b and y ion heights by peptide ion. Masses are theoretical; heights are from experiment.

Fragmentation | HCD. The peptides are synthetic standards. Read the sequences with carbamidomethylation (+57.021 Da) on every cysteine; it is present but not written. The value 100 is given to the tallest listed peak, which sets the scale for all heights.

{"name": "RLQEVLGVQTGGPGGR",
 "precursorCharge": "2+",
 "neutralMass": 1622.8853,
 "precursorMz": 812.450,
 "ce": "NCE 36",
 "mz": [1467.791,1449.781,1354.707,1238.685,1226.649,1181.664,1124.642,1097.606,1023.595,998.538,895.536,885.454,828.432,796.468,739.446,729.364,626.362,601.305,527.294,500.258,443.236,443.230,398.251,386.215,270.192,232.140,175.119],
 "height": [57,18,33,75,30,32,26,94,50,82,66,100,14,46,47,38,30,28,67,33,21,21,14,31,17,5,69],
 "ann": ["y15","b15","y14","b12","y13","b11","b10","y12","b9","y11","b8","y10","y9","b7","b6","y8","b5","y7","b4","y6","y5","y10 2+","b3","y4","b2","y2","y1"]}

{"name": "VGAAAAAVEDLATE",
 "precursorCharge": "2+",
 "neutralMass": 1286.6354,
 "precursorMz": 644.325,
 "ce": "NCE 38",
 "mz": [968.505,855.421,740.394,611.351,512.283,441.246,370.208,320.145,299.171,249.108,228.134,157.097,148.060],
 "height": [1,17,5,14,38,32,21,3,18,100,35,26,82],
 "ann": ["b11","b10","b9","b8","b7","b6","b5","y3","b4","y2","b3","b2","y1"]}

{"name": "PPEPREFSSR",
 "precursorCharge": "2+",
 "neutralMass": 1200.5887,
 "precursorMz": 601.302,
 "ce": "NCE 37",
 "mz": [1104.543,1027.484,1007.490,940.452,878.448,853.420,781.395,706.352,625.294,577.309,552.775,514.246,504.249,496.251,439.728,391.201,349.183,324.155,262.151,195.113,175.119],
 "height": [2,3,1,1,6,1,1,3,10,2,28,2,4,11,100,1,4,11,2,6,19],
 "ann": ["y9","b9","y8","b8","y7","b7","y6","b6","y5","b5","y9 2+","b9 2+","y8 2+","y4","y7 2+","y6 2+","y3","b3","y2","b2","y1"]}

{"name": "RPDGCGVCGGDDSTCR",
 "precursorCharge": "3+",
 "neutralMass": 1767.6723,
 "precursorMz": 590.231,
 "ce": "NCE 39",
 "mz": [1027.357,867.326,810.305,753.283,742.330,643.262,638.256,586.240,523.229,436.197,426.210,371.669,369.188,335.150,322.134,254.161,175.119],
 "height": [42,69,20,17,49,100,58,20,63,21,6,4,23,15,7,13,46],
 "ann": ["y9","y8","y7","y6","b7","b6","y5","b5","y4","y3","b4","b7 2+","b3","y2","b6 2+","b2","y1"]}

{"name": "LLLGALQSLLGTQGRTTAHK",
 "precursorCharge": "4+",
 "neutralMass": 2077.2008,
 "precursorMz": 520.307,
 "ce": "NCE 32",
 "mz": [1169.639,1056.554,999.533,909.577,898.485,869.982,841.471,805.952,796.493,770.427,761.459,749.410,709.461,685.381,641.865,618.018,585.323,581.402,561.316,528.781,500.270,468.318,449.746,397.281,340.259,284.172,227.175,147.113],
 "height": [3,8,2,2,3,7,3,5,9,3,2,16,5,56,20,2,100,11,3,95,11,24,2,2,3,10,30,18],
 "ann": ["y11","y10","y9","b9","y8","y17 2+","y16 2+","y15 2+","b8","y7","b15 2+","y14 2+","b7","y13 2+","y12 2+","y18 3+","y11 2+","b6","y16 3+","y10 2+","y9 2+","b5","y8 2+","b4","b3","y2","b2","y1"]}

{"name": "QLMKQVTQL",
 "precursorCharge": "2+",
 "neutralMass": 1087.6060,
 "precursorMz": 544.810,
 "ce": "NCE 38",
 "mz": [847.471,829.460,728.412,716.430,629.344,501.285,479.263,373.190,361.208,242.150,132.102],
 "height": [7,3,5,7,9,19,3,14,8,100,53],
 "ann": ["y7","b7","b6","y6","b5","b4","b8 2+","b3","y3","b2","y1"]}

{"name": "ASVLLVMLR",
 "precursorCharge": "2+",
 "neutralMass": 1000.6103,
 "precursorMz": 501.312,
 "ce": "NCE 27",
 "mz": [930.581,843.548,744.480,631.396,518.312,484.313,422.278,419.243,372.744,371.229,316.202,288.203,258.145,175.119,159.076],
 "height": [4,16,82,100,75,6,3,20,4,17,2,7,27,8,9],
 "ann": ["y8","y7","y6","y5","y4","b5","y7 2+","y3","y6 2+","b4","y5 2+","y2","b3","y1","b2"]}

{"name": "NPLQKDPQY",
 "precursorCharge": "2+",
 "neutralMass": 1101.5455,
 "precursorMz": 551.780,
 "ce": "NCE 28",
 "mz": [988.510,921.479,891.457,793.420,778.373,696.367,650.314,581.341,522.219,494.759,461.243,453.246,446.232,407.193,397.214,389.690,325.187,310.140,212.103,182.081],
 "height": [3,22,47,13,93,43,62,4,19,100,44,28,18,64,17,3,63,10,42,67],
 "ann": ["y8","b8","y7","b7","y6","b6","y5","b5","y4","y8 2+","b8 2+","b4","y7 2+","y3","b7 2+","y6 2+","b3","y2","b2","y1"]}

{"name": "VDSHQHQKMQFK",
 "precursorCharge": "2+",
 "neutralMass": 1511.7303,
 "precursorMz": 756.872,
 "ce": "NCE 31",
 "mz": [1219.564,1091.505,960.465,946.493,832.370,809.434,707.338,704.311,683.820,681.375,649.825,610.285,606.309,567.252,553.280,546.256,480.736,439.194,422.240,405.221,294.181,147.113],
 "height": [13,7,13,44,21,21,22,20,40,24,100,20,23,34,22,8,6,16,13,15,43,10],
 "ann": ["b10","b9","b8","y7","b7","y6","y11 2+","b6","b11 2+","y5","y10 2+","b10 2+","y9 2+","b5","y4","b9 2+","b8 2+","b4","y3","y6 2+","y2","y1"]}

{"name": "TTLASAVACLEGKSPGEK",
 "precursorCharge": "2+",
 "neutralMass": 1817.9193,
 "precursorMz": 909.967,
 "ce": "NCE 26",
 "mz": [1503.747,1432.710,1389.704,1345.678,1302.672,1274.641,1175.573,1174.577,1117.556,1104.535,944.505,875.429,859.443,836.914,831.421,808.919,752.377,716.859,715.398,702.378,673.343,645.357,644.361,637.824,545.293,517.262,474.256,430.230,387.224,333.177,316.187,276.155,203.103,147.113],
 "height": [9,29,30,21,16,48,100,3,10,47,21,5,5,4,26,36,35,25,11,41,6,11,23,3,21,55,9,72,17,3,13,4,9,5],
 "ann": ["y15","y14","b14","y13","b13","y12","y11","b12","b11","y10","y9","b9","y17 2+","b17 2+","y8","y16 2+","y15 2+","y14 2+","b8","y7","y13 2+","y6","b7","y12 2+","b6","y5","b5","y4","b4","y3","b3","y2","b2","y1"]}

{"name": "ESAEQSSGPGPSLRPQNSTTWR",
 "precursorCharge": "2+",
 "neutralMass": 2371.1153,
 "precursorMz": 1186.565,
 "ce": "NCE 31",
 "mz": [1122.044,989.480,978.488,914.458,870.942,827.426,798.916,650.326,563.294,462.246,417.162,361.198,175.119],
 "height": [79,100,94,14,31,37,21,24,15,23,14,16,93],
 "ann": ["y21 2+","y8","y18 2+","y17 2+","y16 2+","y15 2+","y14 2+","y5","y4","y3","b4","y2","y1"]}

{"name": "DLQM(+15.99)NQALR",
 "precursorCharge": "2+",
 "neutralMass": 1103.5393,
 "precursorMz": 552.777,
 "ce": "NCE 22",
 "mz": [930.435,876.436,817.351,748.377,746.314,618.255,601.342,504.212,495.263,487.299,438.721,374.692,359.240,357.177,301.174,288.203,229.118,175.119],
 "height": [4,19,4,34,4,3,22,10,10,9,100,1,20,16,1,15,22,24],
 "ann": ["b8","y7","b7","y6","b6","b5","y5","b4","y8 2+","y4","y7 2+","y6 2+","y3","b3","y5 2+","y2","b2","y1"]}

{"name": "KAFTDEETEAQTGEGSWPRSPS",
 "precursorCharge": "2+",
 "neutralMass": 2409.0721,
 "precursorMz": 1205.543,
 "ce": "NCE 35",
 "mz": [1359.629,1288.592,1160.533,1059.485,1002.464,873.421,821.368,729.368,692.325,563.282,543.289,448.255,446.236,347.208,203.103,200.139],
 "height": [25,24,41,41,14,60,17,23,15,29,100,11,9,29,10,16],
 "ann": ["y13","y12","y11","y10","y9","y8","b7","y6","b6","b5","y5","b4","y4","b3","y2","b2"]}